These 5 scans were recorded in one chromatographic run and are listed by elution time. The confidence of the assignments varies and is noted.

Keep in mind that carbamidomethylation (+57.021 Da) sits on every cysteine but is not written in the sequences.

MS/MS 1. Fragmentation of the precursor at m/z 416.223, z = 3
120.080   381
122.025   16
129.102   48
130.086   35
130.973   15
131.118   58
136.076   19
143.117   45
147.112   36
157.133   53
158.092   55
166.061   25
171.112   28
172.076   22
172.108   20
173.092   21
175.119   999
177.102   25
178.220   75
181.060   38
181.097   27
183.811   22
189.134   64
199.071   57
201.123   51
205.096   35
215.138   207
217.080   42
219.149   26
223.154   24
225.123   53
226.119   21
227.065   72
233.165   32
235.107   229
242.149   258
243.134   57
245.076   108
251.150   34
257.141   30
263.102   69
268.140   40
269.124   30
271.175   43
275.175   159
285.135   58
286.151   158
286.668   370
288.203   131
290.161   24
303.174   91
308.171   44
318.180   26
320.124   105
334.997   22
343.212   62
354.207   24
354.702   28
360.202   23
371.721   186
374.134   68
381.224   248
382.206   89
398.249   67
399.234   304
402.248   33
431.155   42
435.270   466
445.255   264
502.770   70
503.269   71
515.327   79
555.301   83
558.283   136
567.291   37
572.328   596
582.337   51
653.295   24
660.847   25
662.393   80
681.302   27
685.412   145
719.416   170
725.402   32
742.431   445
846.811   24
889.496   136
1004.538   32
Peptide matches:
1. IEDFGLHFVR[+14.0157]	80%
Ion assignments: y1 189.134; y2 288.203; y3 435.270; y4 572.328; y4^2 286.668; y5 685.412; y5^2 343.212; y6 742.431; y6^2 371.721; y7 889.496; y7^2 445.255; y8 1004.538; y8^2 502.770; y9^2 567.291; b2 243.134; y1-NH3 172.108; y2-NH3 271.175; y4-NH3 555.301; y6-NH3 725.402; y9-H2O^2 558.283; b2-H2O 225.123; a2 215.138; int GL-CO 143.117; int GL 171.112; int FG-CO 177.102; int FG 205.096; int ED-CO 217.080; int LH-CO 223.154; int ED-H2O 227.065; int DF-CO 235.107; int ED 245.076; int LH 251.150; int HF-CO 257.141; int DF 263.102; int HF 285.135; int GLH 308.171; int FGL 318.180; int DFG 320.124; imm. F 120.080; y8^2+i 503.269

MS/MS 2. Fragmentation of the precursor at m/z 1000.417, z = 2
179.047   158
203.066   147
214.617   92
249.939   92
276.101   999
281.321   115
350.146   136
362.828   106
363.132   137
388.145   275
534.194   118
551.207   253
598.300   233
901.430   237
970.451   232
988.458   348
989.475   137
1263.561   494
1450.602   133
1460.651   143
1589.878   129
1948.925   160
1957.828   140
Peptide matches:
1. DSGQYWPSIYHTMASPC	90%
Bond coverage: 6 of 16
Source protein: WD repeat and FYVE domain-containing protein 1 (WDFY1, Q8IWB7)
Protein's organism: Homo sapiens
Residues the ladder does not order: D1-S2, G3-Q4, W6-A14
Ion assignments: y1 179.047; y2 276.101; y3 363.132; b2 203.066; b4 388.145; b5 551.207; int YW 350.146; int PSIYH 598.300

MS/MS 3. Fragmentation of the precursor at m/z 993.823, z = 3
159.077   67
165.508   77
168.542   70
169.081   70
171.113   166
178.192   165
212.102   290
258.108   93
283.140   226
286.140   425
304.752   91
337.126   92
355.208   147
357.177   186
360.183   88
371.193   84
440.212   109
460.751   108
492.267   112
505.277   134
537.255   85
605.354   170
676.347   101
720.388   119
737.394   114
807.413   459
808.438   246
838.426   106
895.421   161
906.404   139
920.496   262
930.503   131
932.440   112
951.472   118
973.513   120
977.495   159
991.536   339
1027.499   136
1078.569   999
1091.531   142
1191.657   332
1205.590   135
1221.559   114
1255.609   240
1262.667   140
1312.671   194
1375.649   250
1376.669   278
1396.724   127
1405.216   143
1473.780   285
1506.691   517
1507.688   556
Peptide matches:
1. VADALTN[-17.0265]AVAHVDDMPNALSALSDLHAHK	55%
Ion assignments: y3 355.208; y4 492.267; y5 605.354; y6 720.388; y7 807.413; y8 920.496; y8^2 460.751; y9 991.536; y10 1078.569; y11 1191.657; y14 1473.780; y14^2 737.394; y24^2 1255.609; b2 171.113; b3 286.140; b4 357.177; b9 838.426; b14 1375.649; b15 1506.691; y9-H2O 973.513; y19-NH3^2 1027.499; int SA 159.077; int PN 212.102; int ADA 258.108; int PNA 283.140; int ADAL 371.193; b15+i 1507.688

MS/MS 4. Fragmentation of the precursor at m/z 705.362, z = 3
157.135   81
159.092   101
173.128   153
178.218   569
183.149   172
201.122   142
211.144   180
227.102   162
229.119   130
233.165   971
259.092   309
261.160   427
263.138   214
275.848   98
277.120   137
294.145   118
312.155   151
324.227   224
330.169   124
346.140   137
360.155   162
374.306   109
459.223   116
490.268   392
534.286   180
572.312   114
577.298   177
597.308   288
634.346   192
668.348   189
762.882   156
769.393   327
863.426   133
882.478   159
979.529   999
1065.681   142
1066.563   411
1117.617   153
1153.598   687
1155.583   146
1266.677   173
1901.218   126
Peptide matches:
1. LFETVEELSSPLTAHVT[+27.9949]GR	85%
Bond coverage: 10 of 18
Source protein: Retinoid isomerohydrolase (RPE65, Q16518)
Protein's organism: Homo sapiens
Residues the ladder does not order: L1-F2, E3-V5, H15-R19
Ion assignments: y5 597.308; y6 668.348; y7 769.393; y8 882.478; y9 979.529; y9^2 490.268; y10 1066.563; y11 1153.598; y11^2 577.298; y12 1266.677; y14^2 762.882; b2 261.160; b5-H2O 572.312; a2 233.165; int TV-CO 173.128; int PL-CO 183.149; int TV 201.122; int PL 211.144; int VE 229.119; int EE 259.092; int FE 277.120

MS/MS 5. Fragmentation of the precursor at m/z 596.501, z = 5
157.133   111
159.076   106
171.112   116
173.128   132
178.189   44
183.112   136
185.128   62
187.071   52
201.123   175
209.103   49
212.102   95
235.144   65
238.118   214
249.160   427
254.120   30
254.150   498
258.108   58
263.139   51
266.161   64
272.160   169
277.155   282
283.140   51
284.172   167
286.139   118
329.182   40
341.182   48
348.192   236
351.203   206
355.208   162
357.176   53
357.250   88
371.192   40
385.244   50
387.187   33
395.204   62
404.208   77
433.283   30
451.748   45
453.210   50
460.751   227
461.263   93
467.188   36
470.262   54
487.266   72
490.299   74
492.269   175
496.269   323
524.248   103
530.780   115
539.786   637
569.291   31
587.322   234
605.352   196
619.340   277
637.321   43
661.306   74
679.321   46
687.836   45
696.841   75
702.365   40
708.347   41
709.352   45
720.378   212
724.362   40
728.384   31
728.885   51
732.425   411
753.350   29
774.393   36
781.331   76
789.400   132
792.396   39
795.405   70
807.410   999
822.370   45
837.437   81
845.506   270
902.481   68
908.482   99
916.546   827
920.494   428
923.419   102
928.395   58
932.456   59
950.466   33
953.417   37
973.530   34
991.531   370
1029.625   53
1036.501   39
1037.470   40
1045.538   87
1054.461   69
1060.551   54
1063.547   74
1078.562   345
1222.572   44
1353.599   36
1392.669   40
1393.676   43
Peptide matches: no reliable match

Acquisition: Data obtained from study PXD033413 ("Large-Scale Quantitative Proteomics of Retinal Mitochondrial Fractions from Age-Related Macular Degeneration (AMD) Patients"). The material is from Homo sapiens. Sample details: material: retinal pigment epithelium, organelle-enriched fraction; clinical group: early AMD (Minnesota Grading System stage 2). The digest was prepared with trypsin. Acquired on Orbitrap Fusion Lumos.